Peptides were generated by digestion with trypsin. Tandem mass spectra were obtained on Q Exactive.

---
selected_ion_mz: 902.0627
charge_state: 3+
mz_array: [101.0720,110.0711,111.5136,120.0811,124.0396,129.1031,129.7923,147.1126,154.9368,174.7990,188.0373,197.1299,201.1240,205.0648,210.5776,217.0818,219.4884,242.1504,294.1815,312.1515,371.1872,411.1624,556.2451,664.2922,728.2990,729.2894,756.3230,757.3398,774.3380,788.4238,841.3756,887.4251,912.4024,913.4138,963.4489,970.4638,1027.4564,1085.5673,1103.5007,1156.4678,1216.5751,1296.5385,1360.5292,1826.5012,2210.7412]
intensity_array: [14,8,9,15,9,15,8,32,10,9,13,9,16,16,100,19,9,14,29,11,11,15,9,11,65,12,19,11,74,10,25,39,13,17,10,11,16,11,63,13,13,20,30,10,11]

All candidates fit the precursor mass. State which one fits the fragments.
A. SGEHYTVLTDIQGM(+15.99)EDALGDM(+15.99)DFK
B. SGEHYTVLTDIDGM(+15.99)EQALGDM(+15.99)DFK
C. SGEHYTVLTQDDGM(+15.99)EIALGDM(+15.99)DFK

A. Matches (b and y ions) = 14 for A, 11 for B and 9 for C.

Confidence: almost certain, 99%
Ions assigned: y_1 (147.1126); y_2 (294.1815); y_4 (556.2451); y_6 (728.2990); y_7 (841.3756); y_8 (912.4024); y_9 (1027.4564); y_10 (1156.4678); y_12 (1360.5292); b_4 (411.1624); b_7 (774.3380); b_8 (887.4251); b_10 (1103.5007); b_11 (1216.5751); y_1-18 (129.1031); y_6-64 (664.2922); y_12-64 (1296.5385); b_7-18 (756.3230); b_9-18 (970.4638); internal TV (201.1240); internal GM(+15.99) (205.0648); internal TD (217.0818); internal IQ (242.1504); imm. Q (101.0720); imm. H (110.0711); imm. F (120.0811)